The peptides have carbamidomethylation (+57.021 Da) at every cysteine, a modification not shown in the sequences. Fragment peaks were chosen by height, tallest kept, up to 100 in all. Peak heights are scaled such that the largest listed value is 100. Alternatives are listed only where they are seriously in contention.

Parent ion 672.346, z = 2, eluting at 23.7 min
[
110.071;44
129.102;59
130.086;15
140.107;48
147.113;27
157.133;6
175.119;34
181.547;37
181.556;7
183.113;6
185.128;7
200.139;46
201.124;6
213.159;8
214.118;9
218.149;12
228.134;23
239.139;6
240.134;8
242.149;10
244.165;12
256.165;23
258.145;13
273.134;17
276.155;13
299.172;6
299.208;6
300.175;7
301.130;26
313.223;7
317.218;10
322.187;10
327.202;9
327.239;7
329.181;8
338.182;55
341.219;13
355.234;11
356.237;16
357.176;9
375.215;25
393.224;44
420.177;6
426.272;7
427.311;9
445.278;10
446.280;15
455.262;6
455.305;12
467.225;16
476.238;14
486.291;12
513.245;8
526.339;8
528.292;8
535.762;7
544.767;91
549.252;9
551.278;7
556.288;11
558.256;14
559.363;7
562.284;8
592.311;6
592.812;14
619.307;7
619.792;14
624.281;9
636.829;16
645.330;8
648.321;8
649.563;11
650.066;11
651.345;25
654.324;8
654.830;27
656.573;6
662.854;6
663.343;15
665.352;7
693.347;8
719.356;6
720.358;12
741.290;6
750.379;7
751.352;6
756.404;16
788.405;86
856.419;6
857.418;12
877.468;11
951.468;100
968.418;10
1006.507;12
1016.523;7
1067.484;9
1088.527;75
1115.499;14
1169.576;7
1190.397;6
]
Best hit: AK[Propionyl]HYHK[Propionyl]EYR
Confidence in the match: 90%
Modified residues: propionylation on K2 and propionylation on K6; Formula: C62H90N18O16; Calculated mass: 1342.6782 Da; Explained intensity: 48%; Backbone bonds with an ion: 8 of 8; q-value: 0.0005; Organism: Homo sapiens
What each peak is: y1 +R (175.119), y2 +Y (338.182), y3 +E (467.225), y4 +K[Propionyl] (651.345), y5 +H (788.405), y6 +Y (951.468), y6²⁺ (476.238), y7 +H (1088.527), y7²⁺ (544.767), y8²⁺ +K[Propionyl] (636.829), b2 +AK[Propionyl] (256.165), b3 +H (393.224), b4 +Y (556.288), b5 +H (693.347), b6 +K[Propionyl] (877.468), b7 +E (1006.507), b8 +Y (1169.576), y7-H2O²⁺ (535.762), b2-NH3 (239.139), b3-H2O (375.215), a4 (528.292), a5 (665.352), precursor-H2O²⁺ (663.343), internal HY-CO (273.134), internal HY (301.130), internal K[Propionyl]H (322.187), imm(H) (110.071)

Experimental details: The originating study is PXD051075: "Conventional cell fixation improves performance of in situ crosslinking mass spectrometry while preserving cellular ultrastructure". The study's record names Escherichia coli and Homo sapiens. Sample details: strain: A549; material: cells; treatment: 4% formaldehyde fixation; dose: 1 mM labeling reagent; time: 30 min labeling; medium: Ham's F-12K with 10% FBS. The protease here was trypsin. The instrument was Orbitrap Eclipse, and the fragmentation method was HCD.